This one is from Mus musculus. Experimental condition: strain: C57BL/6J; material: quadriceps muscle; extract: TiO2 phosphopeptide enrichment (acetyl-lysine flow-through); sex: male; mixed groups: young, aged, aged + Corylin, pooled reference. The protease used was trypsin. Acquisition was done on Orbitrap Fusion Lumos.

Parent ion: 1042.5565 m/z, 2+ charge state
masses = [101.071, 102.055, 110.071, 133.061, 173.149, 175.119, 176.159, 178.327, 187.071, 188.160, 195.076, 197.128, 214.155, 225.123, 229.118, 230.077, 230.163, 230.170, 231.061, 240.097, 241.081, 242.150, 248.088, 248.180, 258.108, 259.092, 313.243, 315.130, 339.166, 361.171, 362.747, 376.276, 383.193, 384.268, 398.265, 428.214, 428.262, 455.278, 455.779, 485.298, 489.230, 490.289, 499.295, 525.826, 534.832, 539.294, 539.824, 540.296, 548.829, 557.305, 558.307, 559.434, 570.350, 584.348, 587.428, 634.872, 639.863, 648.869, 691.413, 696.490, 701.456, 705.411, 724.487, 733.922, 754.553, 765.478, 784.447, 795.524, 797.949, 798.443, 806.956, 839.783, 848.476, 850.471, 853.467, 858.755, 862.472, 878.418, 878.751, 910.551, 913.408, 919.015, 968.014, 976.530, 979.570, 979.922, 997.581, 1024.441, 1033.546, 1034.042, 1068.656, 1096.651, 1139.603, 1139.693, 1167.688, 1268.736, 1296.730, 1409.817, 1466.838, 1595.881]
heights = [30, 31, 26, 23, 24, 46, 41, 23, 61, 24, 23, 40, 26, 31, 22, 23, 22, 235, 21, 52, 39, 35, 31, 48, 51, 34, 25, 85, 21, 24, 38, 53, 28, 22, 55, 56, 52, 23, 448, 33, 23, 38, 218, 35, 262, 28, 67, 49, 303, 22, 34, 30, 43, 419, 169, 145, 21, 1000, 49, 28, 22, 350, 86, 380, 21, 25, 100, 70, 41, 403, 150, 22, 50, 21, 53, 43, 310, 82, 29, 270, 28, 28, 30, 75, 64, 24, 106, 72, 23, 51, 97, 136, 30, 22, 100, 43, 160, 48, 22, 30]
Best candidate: [TMT6plex]-K[TMT6plex]HADSVAELGEQIDN [confident]
Formula: C83[13C]8H148N22[15N]2O31
Theoretical neutral mass: 2083.0951 Da
Error: +1.6 ppm
Matched intensity: 63%
Bond coverage: 14 of 14
Precursor neutral mass: 2083.098 Da
Assignments:
101.07  immonium Q
102.06  immonium E
110.07  immonium H
133.06  y1
187.07  internal AD
214.16  internal QI-CO
229.12  internal ID
230.08  y2-H2O
230.17  tag ion
231.06  y2-NH3
240.10  internal EQ-H2O
242.15  internal QI
248.09  y2
258.11  internal EQ
315.13  internal GEQ
361.17  y3
428.21  internal LGEQ
489.23  y4
559.43  a1
584.35  b7^2+
587.43  b1
639.86  b8-H2O^2+
648.87  b8^2+
696.49  a2
705.41  b9^2+
724.49  b2
733.92  b10^2+
795.52  b3
798.44  b11^2+
853.47  b12-H2O^2+
862.47  b12^2+
910.55  b4
919.02  b13^2+
968.01  b14-NH3^2+
976.53  b14^2+
979.57  b5-H2O
997.58  b5
1033.55  prec-H2O^2+
1034.04  prec-NH3^2+
1068.66  a6
1096.65  b6
1139.69  a7
1167.69  b7
1268.74  a8
1296.73  b8
1409.82  b9
1466.84  b10
1595.88  b11